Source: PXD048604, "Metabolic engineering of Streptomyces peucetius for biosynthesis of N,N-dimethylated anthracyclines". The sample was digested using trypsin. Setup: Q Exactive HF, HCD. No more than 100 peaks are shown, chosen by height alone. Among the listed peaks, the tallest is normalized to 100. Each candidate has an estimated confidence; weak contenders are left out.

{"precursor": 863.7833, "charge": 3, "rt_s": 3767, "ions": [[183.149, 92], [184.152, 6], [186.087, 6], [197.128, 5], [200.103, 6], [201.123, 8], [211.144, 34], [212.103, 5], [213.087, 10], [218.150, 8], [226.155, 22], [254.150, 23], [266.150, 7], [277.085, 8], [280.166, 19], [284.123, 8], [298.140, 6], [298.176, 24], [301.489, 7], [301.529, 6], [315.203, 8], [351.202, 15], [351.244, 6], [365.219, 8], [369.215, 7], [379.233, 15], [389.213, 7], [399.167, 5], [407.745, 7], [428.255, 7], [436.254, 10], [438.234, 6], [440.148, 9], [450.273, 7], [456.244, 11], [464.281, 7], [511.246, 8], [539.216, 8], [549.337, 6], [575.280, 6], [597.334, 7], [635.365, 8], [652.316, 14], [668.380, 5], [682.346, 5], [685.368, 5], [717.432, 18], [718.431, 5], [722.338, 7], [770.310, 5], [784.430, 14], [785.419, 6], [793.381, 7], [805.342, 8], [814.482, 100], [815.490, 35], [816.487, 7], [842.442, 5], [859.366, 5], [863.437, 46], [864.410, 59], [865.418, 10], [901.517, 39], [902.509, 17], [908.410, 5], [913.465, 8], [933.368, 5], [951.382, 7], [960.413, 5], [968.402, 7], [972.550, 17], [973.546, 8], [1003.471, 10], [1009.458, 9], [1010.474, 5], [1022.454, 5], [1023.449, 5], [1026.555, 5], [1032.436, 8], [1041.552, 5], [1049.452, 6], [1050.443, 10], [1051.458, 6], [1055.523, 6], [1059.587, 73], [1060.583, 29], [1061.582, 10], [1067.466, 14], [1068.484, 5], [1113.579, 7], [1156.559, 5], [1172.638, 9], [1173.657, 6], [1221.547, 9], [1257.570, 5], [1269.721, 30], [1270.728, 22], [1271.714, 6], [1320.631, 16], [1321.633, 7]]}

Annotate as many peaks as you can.
- 218.150: y2 +AK
- 365.219: y3 +F
- 436.254: y4 +A
- 549.337: y5 +I
- 717.432: y7 +PA
- 814.482: y8 +P
- 407.745: y8++
- 901.517: y9 +S
- 972.550: y10 +A
- 1059.587: y11 +S
- 1269.721: y13 +PI
- 635.365: y13++
- 186.087: b2 +AN
- 805.342: b7
- 968.402: b8 +Y
- 1067.466: b9 +V
- 1221.547: b11 +PG
- 1320.631: b12 +V
- 201.123: y2-NH3
- 511.246: b5-H2O
- 951.382: b8-NH3
- 1003.471: b9-CH4SO
- 1049.452: b9-H2O
- 1050.443: b9-NH3
- 254.150: int. VPG
- 266.150: int. PPA
- 280.166: int. PIS-H2O
- 298.176: int. PIS
- 351.202: int. PGVP
- 369.215: int. PISA
- 379.233: int. PPAI
- 440.148: int. M[Oxidation]EY
- 450.273: int. PPAIA
- 456.244: int. PISAS
- 539.216: int. M[Oxidation]EYV
- 718.431: y7 isotope
- 815.490: y8 isotope
- 816.487: y8 2nd isotope
- 973.546: y10 isotope
- 1060.583: y11 isotope
- 1061.582: y11 2nd isotope
- 1270.728: y13 isotope
- 1321.633: b12 isotope

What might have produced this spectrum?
{"ANETIM[Oxidation]EYVPGVPISASPPAIAFAK": "99%"}

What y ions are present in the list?
y2, y3, y4, y5, y7, y8, y9, y10, y11 and y13.

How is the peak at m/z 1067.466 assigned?
m/z 1067.466 is due to b9, that is, the first 9 residues (ANETIMEYV), charge 1+.

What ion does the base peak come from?
m/z 814.482 = y8; the last 8 residues (PPAIAFAK), charge 1+.

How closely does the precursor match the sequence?
Using the theoretical m/z of 863.7805, one obtains an error of +3.3 ppm.